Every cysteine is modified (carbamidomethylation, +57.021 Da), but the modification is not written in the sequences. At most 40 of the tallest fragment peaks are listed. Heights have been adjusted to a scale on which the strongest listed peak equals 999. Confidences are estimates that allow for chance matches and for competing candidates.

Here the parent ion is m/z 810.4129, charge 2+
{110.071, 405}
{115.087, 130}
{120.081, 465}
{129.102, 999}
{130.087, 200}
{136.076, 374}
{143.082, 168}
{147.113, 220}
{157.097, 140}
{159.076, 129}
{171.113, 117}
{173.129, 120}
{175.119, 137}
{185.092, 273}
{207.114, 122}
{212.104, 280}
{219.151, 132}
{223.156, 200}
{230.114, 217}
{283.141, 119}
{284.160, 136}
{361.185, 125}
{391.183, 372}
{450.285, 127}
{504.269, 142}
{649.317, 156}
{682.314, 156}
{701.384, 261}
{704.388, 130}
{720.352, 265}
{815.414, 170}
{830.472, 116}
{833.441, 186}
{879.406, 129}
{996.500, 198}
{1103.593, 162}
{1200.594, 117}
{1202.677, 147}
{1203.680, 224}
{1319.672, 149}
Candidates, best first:
#1 AASASESALQTVIKED (confidence 90%)
PTMs: none
Calculated monoisotopic mass: 1618.8050 Da
Cleavages seen: 7 of 15
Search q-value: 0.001
Peak identities: a2 (115.09), b2 (143.08), b3-H2O (212.10), b3 (230.11), b4-H2O (283.14), y3 (391.18), y4 (504.27), y6 (704.39), y7-NH3 (815.41), y10 (1103.59), y12 (1319.67)

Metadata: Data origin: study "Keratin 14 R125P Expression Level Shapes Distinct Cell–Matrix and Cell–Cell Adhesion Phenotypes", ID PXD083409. Sample species: Homo sapiens. Experimental condition: material: integrin adhesion complexes from keratinocytes; time: 72 h culture; extract: DTBP-crosslinked integrin adhesion complex isolation, in-gel trypsin digestion. Proteolytic enzyme: trypsin. MS instrument: Q Exactive HF.